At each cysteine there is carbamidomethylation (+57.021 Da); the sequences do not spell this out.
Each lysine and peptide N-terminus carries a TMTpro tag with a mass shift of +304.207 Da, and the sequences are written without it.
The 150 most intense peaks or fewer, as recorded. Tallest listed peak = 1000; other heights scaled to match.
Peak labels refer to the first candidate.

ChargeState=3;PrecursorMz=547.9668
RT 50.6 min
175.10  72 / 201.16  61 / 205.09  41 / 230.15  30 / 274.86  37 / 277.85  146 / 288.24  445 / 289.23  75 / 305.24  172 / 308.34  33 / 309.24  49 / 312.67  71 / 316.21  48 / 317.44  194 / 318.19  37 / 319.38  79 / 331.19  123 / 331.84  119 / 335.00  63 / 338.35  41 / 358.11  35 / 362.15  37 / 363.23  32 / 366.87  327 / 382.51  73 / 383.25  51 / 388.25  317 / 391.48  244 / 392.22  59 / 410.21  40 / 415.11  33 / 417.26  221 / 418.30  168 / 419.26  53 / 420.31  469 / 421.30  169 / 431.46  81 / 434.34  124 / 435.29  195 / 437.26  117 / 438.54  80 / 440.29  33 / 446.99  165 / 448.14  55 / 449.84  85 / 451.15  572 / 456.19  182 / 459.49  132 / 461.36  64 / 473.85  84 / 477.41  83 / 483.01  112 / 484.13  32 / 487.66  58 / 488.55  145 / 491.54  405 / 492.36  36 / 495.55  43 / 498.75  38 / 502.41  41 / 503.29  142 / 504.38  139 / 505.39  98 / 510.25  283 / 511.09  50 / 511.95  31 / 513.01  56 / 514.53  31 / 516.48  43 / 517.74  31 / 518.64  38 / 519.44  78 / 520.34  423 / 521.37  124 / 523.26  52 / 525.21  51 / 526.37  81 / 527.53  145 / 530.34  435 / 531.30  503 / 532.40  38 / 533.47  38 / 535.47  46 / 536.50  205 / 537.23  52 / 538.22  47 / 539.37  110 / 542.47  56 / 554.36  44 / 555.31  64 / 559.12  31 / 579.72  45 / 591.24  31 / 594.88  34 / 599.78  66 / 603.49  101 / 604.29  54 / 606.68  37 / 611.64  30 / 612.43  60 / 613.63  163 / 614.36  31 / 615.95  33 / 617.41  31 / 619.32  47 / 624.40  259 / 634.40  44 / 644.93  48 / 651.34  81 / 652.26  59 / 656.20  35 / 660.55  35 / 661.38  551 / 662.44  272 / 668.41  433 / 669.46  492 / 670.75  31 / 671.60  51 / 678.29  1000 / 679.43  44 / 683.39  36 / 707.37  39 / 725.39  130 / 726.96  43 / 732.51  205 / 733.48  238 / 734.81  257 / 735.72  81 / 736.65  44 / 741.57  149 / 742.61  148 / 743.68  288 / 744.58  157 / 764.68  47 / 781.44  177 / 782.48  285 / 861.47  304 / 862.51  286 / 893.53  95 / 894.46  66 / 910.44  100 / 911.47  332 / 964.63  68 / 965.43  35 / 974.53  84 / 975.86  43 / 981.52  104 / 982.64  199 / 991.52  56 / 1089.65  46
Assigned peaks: 175.10 y1; 288.24 y2; 417.26 y3; 554.36 y4; 277.85 y4(2+); 668.41 y5; 781.44 y6; 391.48 y6(2+); 910.44 y7; 981.52 y8; 491.54 y8(2+); 420.31 b1; 661.38 b3; 732.51 b4; 366.87 b4(2+); 861.47 b5; 431.46 b5(2+); 974.53 b6; 613.63 b8(2+); 678.29 b9(2+); 651.34 y5-NH3; 530.34 b2-H2O; 531.30 b2-NH3; 725.39 b10-H2O(2+); 392.22 a1; 520.34 a2; 421.30 b1 M+1; 532.40 b2-NH3 M+1; 662.44 b3 M+1
Top candidate: DQIAELNHELR
Match confidence: 0.99
Mods: only the fixed ones
Chemical formula: C64[13C]7H117N19[15N]2O23
Calculated mass: 1640.8807 Da
Error: -1.3 ppm
Intensity explained: 40%
Bonds covered: 9 of 10
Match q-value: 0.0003
Protein match: Ecotropic viral integration site 5 protein homolog (EVI5, O60447)
Position in protein: 698-708
Protein's organism: Homo sapiens

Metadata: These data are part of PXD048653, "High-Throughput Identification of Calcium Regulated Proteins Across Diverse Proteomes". Derived from Homo sapiens. Sample conditions: strain: HEK293T; material: cell lysate, soluble fraction after heating; treatment: thermal gradient 42-62 °C (PISA); fraction: 3. Digested with trypsin. MS instrument: Orbitrap Eclipse | fragmentation: CID. Fragment m/z values are accurate only to about 0.5.